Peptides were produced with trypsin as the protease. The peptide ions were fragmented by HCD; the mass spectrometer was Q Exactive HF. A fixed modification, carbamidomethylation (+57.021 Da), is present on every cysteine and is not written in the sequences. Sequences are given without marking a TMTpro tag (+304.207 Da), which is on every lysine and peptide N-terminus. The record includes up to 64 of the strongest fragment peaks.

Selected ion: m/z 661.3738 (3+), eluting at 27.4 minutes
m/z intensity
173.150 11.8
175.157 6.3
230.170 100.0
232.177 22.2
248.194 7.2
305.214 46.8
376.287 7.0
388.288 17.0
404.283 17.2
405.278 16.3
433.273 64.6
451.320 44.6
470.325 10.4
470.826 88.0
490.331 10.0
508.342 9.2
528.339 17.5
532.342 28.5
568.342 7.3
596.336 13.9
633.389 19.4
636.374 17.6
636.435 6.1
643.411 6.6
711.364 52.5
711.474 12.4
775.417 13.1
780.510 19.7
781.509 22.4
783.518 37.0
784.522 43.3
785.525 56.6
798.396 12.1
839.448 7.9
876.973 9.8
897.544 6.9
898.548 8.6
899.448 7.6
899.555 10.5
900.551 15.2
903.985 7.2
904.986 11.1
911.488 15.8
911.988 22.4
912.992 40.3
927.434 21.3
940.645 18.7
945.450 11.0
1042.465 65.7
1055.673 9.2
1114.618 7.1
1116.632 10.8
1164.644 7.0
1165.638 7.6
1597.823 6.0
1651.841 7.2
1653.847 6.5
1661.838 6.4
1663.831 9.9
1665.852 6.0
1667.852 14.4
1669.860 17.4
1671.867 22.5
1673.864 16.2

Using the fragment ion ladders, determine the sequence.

The neutral mass of the precursor (m/z 661.3738, 3+) is 1981.100 Da.

y ladder as read from the C-terminus, with water plus a proton (19.018) as the base:
y1 451.320: +432.302 = K(+304.21)
y3 940.645: +489.325 = tentatively G + K(+304.21), order unknown
y4 1055.673: +115.028 = D
Mass difference, last y ion to MH+: 926.43 = unidentified residues

Take a proton (1.007) as the start and read the b series from the N-terminus:
b1 433.273: +432.266 = Q with the terminal +304.21
b2 596.336: +163.063 = Y
b3 711.364: +115.028 = D
b4 798.396: +87.032 = S
b5 927.434: +129.038 = E
b6 1042.465: +115.031 = D
Gap between the last b ion and the whole peptide (MH+, less water): 921.63 = unidentified residues

The steps fix QYDSED<gap 489.325>K, where a mass stands for residues that they leave open.

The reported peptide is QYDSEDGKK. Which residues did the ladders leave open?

- GK(tmtpro): calculated 489.324, observed 489.325
Calculated mass 1981.094 Da; observed 1981.100 Da.

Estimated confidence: 98%
Peak annotations: 451.320 [y1], 940.645 [y3], 470.826 [y3++], 1055.673 [y4], 528.339 [y4++], 636.374 [y6++], 775.417 [y8++], 433.273 [b1], 596.336 [b2], 711.364 [b3], 798.396 [b4], 927.434 [b5], 1042.465 [b6], 405.278 [a1], 568.342 [a2], 899.448 [a5], 305.214 [cleaved tag]